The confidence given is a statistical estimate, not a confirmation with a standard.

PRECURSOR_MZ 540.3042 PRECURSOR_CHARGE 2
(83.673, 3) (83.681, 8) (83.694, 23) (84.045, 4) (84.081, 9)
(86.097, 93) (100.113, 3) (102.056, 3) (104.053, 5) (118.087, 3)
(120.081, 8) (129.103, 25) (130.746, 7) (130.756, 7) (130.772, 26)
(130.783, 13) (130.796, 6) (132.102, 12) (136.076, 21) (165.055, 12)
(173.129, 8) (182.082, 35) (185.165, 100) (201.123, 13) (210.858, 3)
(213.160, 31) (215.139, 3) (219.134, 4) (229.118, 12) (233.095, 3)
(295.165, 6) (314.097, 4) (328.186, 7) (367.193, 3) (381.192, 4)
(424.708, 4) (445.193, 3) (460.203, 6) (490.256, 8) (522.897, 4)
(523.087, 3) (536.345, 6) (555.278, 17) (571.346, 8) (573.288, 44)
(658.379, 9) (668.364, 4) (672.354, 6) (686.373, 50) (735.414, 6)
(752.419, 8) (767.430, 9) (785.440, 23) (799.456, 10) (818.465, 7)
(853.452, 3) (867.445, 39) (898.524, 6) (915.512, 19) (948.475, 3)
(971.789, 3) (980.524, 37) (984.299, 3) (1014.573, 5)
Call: VLDSEKLLY (prob. 99%)
Modified residues: none | Calculated mass: 1078.5910 Da | Share of listed intensity explained: 54% | Bonds covered: 7 of 8 | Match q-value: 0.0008 | Measured neutral mass: 1078.594 Da
Fragment assignments:
m/z 84.045: E-H2O immonium
m/z 84.081: K-NH3 immonium
m/z 86.097: L/I immonium
m/z 102.056: E immonium
m/z 136.076: Y immonium
m/z 182.082: y1
m/z 185.165: a2
m/z 201.123: int(LD-CO)
m/z 213.160: b2
m/z 229.118: int(LD)
m/z 295.165: y2
m/z 328.186: b3
m/z 445.193: int(LDSE)
m/z 460.203: int(DSEK)
m/z 536.345: y4
m/z 672.354: b6
m/z 752.419: y6
m/z 767.430: b7-H2O
m/z 785.440: b7
m/z 867.445: y7
m/z 898.524: b8
m/z 980.524: y8

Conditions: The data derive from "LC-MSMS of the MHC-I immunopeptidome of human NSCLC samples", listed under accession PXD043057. Sample organism: Homo sapiens. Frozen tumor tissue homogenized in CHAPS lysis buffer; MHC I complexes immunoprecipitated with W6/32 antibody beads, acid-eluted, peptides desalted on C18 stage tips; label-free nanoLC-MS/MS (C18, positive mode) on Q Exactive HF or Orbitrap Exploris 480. Experimental condition: material: lung tumor tissue; clinical group: non-small cell lung carcinoma; extract: MHC class I immunoprecipitation (W6/32), eluted peptides. These peptides were analyzed without prior protease digestion.